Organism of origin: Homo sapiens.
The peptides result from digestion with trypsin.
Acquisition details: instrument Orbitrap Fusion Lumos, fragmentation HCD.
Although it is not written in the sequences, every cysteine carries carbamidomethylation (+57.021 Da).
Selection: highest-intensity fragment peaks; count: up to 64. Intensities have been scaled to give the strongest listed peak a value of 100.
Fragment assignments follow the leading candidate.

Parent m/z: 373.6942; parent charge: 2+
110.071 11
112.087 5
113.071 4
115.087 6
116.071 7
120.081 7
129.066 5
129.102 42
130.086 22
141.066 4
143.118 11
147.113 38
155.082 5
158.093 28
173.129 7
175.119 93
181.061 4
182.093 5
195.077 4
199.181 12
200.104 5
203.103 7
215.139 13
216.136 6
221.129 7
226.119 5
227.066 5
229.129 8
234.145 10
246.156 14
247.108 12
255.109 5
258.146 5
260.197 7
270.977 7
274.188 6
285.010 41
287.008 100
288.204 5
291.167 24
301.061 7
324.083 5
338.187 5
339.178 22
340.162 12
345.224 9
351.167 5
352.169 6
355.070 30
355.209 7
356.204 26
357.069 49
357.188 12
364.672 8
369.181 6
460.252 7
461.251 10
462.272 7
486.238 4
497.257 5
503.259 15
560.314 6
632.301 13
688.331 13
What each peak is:
175.12  y(1)
274.19  y(2)
345.22  y(3)
460.25  y(4)
158.09  a(2)
112.09  imm. R-17
ID: QGTDAVR
Assignment confidence: favoured
Precursor neutral mass: 745.374 Da